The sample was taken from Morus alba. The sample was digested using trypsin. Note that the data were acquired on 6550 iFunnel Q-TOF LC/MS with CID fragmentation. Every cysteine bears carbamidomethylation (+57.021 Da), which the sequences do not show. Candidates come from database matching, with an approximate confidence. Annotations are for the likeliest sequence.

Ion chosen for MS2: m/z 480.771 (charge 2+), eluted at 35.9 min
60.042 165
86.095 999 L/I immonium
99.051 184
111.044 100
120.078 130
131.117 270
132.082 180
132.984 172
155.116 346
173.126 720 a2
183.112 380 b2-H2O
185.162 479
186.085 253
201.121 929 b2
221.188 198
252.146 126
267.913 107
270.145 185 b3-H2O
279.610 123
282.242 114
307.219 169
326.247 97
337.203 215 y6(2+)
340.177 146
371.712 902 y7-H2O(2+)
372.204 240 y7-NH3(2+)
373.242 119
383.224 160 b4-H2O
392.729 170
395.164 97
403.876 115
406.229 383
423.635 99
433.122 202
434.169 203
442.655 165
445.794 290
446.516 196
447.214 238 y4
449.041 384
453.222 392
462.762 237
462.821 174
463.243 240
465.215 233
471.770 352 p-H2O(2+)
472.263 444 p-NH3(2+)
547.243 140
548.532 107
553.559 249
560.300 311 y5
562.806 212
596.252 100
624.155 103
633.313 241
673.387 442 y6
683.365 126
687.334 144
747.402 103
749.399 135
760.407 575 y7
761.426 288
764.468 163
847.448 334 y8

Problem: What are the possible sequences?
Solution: LSSILNDAK
Reliability: confident, 99%
Other possibilities: none found

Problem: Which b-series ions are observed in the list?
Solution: b2.

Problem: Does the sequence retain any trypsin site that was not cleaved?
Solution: Count: 0.